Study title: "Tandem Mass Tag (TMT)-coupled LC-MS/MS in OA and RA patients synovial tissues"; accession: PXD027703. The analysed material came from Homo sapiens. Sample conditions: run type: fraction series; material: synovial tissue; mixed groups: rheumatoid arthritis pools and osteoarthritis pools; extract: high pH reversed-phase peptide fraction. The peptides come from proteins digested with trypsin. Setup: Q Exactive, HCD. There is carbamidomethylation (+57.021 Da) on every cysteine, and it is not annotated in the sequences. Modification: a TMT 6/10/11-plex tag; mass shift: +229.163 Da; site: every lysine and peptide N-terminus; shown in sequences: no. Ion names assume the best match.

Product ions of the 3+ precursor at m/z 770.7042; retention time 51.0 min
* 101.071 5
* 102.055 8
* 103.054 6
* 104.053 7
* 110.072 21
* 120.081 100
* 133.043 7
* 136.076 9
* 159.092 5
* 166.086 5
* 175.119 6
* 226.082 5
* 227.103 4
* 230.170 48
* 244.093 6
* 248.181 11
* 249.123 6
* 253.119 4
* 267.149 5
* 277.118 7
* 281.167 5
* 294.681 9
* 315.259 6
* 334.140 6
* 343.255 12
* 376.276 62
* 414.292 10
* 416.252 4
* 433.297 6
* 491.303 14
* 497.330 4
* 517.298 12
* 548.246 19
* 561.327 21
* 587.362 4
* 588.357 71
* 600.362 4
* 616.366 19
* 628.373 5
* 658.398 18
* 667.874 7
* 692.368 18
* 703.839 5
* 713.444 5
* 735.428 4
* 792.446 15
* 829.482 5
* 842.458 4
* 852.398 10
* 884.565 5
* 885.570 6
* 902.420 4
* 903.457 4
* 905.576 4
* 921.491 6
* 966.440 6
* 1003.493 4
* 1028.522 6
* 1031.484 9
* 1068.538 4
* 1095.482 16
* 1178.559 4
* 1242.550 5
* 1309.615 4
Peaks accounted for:
| m/z | ion |
|---|---|
| 376.276 | y1 +K |
| 491.303 | y2 +D |
| 588.357 | y3 +P |
| 294.681 | y3++ |
| 735.428 | y4 +F |
| 792.446 | y5 +G |
| 921.491 | y6 +E |
| 343.255 | b1 +I |
| 414.292 | b2 +A |
| 561.327 | b3 +M(+15.99) |
| 692.368 | b4 +M |
| 852.398 | b5 +C |
| 966.440 | b6 +N |
| 1095.482 | b7 +E |
| 1242.550 | b8 +F |
| 497.330 | b3-CH4SO |
| 628.373 | b4-CH4SO |
| 1031.484 | b7-CH4SO |
| 1178.559 | b8-CH4SO |
| 315.259 | a1 |
| 226.082 | int(NE-H2O) |
| 244.093 | int(NE) |
| 249.123 | int(EF-CO) |
| 277.118 | int(EF) |
| 334.140 | int(FEG) |
| 102.055 | immonium E |
| 104.053 | immonium M |
| 120.081 | immonium F |
| 133.043 | immonium C(cam) |
| 230.170 | cleaved tag |
Proposed peptide: IAM(+15.99)MCNEFFEGFPDK
Confidence in the match: 99%
Competing matches: none in contention
Mods: oxidation on M3; Chemical formula: C98[13C]8H158N20[15N]2O29S3; Error: -1.2 ppm; Matched intensity: 68%; Bonds covered: 14 of 14; Protein match: Protein S100-A4 (S100A4, P26447); Taxon: Homo sapiens; Specificity: one end was not made by the enzyme